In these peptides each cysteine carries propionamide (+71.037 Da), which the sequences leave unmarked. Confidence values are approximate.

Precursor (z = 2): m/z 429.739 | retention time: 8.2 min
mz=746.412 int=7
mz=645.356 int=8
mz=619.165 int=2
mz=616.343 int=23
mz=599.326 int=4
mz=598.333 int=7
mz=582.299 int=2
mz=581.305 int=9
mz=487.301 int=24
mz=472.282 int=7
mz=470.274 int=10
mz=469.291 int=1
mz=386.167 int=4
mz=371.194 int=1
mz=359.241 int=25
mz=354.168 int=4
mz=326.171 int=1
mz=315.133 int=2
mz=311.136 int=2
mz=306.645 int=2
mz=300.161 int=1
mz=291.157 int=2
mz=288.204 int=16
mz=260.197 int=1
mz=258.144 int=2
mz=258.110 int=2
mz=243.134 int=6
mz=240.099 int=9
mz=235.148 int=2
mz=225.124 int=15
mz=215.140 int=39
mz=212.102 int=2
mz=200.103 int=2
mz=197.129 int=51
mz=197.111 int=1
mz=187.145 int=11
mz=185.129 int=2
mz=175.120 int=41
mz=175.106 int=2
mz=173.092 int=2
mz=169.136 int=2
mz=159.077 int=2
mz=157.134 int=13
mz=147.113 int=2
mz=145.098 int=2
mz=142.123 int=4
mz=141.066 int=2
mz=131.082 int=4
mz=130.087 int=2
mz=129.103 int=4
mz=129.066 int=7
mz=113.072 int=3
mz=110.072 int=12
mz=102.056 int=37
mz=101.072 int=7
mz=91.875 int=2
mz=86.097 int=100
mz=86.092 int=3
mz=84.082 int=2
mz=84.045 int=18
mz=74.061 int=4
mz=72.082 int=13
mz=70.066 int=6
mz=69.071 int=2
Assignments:
175.120	y(1)
288.204	y(2)
359.241	y(3)
487.301	y(4)
616.343	y(5)
243.134	b(2)
469.291	y(4)-H2O
470.274	y(4)-NH3
598.333	y(5)-H2O
300.161	y(5)-NH3 2+
225.124	b(2)-H2O
354.168	b(3)-H2O
102.056	a(1)
215.140	a(2)
157.134	int(AI-CO)
185.129	int(AI)
200.103	int(QA)
240.099	int(EQ-H2O)
258.110	int(EQ)
371.194	int(LEQ)
84.045	Imm-E-H2O
86.097	Imm-L/I
101.072	Imm-Q
Shortlist: {"ELEQAIR": "99%"}
Theoretical neutral mass: 857.4607 Da
Intensity explained: 66%
Bond coverage: 5 of 6
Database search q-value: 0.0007
Protein: Protein kinase C and casein kinase substrate in neurons protein 1 (PACSIN1, Q9BY11)
Residues: 270-276
Taxon: Homo sapiens
Observed mass: 857.463 Da
Order not fixed by the main ion series: E1-L2

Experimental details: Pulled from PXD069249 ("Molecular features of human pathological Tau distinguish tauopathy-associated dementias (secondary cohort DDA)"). Taxon: Homo sapiens. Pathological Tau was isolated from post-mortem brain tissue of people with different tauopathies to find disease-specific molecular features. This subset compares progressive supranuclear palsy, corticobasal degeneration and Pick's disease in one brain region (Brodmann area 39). Sample details: material: brain tissue, Brodmann area 39; extract: sarkosyl-insoluble fraction; clinical group: progressive supranuclear palsy. Digestion protease: trypsin. Note that the data were acquired on Q Exactive HF with HCD fragmentation.